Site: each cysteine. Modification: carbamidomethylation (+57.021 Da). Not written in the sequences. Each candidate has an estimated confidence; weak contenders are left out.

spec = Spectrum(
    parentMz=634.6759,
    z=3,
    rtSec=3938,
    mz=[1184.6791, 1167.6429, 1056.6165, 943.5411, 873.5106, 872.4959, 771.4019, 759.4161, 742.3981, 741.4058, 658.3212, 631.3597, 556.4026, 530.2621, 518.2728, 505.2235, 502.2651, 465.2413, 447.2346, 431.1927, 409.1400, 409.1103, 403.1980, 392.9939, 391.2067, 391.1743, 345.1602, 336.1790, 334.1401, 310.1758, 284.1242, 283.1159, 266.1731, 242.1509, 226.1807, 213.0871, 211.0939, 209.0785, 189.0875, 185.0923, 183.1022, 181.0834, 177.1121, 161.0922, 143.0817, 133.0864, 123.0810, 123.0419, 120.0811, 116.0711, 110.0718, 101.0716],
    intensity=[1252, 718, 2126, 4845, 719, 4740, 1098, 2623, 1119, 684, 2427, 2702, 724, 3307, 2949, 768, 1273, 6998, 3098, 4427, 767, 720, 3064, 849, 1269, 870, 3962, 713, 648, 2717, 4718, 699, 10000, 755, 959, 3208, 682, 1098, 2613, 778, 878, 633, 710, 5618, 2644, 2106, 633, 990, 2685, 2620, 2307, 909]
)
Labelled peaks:
* 310.1758 = y2
* 447.2346 = y3
* 518.2728 = y4
* 631.3597 = y5
* 759.4161 = y6
* 872.4959 = y7
* 943.5411 = y8
* 1056.6165 = y9
* 1184.6791 = y10
* 189.0875 = b2
* 742.3981 = y6-17
* 1167.6429 = y10-17
* 161.0922 = a2
* 284.1242 = int PDA
* 334.1401 = int DAF
* 431.1927 = int PDAF
* 530.2621 = int PDAFV
* 658.3212 = int PDAFVQ
* 101.0716 = imm Q
* 110.0718 = imm H
* 120.0811 = imm F
Sequence: TSPDAFVQLALQLAHYK, 0.99
Modified residues: none; Formula: C88H136N22O25; Precursor error: +0.6 ppm; Matched intensity: 52%; Bond coverage: 10 of 16; Protein: Carnitine O-palmitoyltransferase 1, liver isoform (CPT1A, P50416); Residues: 564-580; Organism: Homo sapiens; Neutral mass: 1901.006 Da; Residues whose order the peaks leave open: T1-S2, P3-V7, Y16-K17

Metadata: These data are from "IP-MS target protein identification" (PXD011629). Conditions of this sample: material: SDS-PAGE gel band of immunoprecipitate; treatment: immunoprecipitation with monoclonal antibody; extract: antibody pull-down, in-gel digest. Cleavage enzyme: trypsin. Ions fragmented via HCD.